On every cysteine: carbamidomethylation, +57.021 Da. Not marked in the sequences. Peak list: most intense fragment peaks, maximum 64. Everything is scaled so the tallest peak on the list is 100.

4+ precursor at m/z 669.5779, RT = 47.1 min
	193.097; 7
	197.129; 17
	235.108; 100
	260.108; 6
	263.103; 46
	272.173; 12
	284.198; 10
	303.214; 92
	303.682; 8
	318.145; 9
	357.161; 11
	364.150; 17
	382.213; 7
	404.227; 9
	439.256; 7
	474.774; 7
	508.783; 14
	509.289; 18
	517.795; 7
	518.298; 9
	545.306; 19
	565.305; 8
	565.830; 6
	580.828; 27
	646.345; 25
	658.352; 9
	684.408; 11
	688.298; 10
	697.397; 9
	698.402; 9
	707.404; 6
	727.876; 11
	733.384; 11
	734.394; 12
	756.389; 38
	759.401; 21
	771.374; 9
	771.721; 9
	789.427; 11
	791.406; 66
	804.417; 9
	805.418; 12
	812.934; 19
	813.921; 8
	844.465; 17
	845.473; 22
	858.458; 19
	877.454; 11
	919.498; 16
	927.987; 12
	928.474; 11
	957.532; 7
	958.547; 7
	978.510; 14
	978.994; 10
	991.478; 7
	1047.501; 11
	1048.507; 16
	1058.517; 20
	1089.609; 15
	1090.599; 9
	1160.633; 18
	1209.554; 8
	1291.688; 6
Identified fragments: 303.21 -> y2 +KR, 565.31 -> y4 +FD, 791.41 -> y6 +PE, 919.50 -> y7 +K, 1089.61 -> y9 +GL, 545.31 -> y9^2+, 1160.63 -> y10 +A, 580.83 -> y10^2+, 1291.69 -> y11 +M, 646.35 -> y11^2+, 727.88 -> y12^2+ +Y, 756.39 -> y13^2+ +G, 812.93 -> y14^2+ +L, 877.45 -> y15^2+ +E, 927.99 -> y16^2+ +T, 978.51 -> y17^2+ +T, 1058.52 -> y18^2+ +C, 771.37 -> y20^3+ +PV, 263.10 -> b2 +DF, 364.15 -> b3 +T, 991.48 -> b18^2+, 804.42 -> y14-NH3^2+, 235.11 -> a2, 197.13 -> internal PV, 260.11 -> internal VC, 357.16 -> internal PVC, 688.30 -> internal PVCTTE
Potential peptides:
1) DFTPVCTTELGYMAGLKPEFDKR 0.99
Mods: only the fixed ones; Calculated mass: 2674.2771 Da; Mass error: +2.0 ppm; Bonds covered: 17 of 22; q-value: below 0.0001; Measured neutral mass: 2674.282 Da; Order taken from the database: D1-F2, P4-V5, G15-L16, F20-D21, K22-R23

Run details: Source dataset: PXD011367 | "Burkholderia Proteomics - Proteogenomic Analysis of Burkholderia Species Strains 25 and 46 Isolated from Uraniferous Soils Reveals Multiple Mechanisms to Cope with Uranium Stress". Taxon: Burkholderia sp. H5.7(2011). Conditions of this sample: strain: SRS-46; genome: SAMN08567954; material: cells; treatment: uranyl nitrate; dose: 1000 µM uranium; time: 1 day; medium: 4 M medium with 0.04% yeast extract. The protease used was trypsin. MS used: Q Exactive.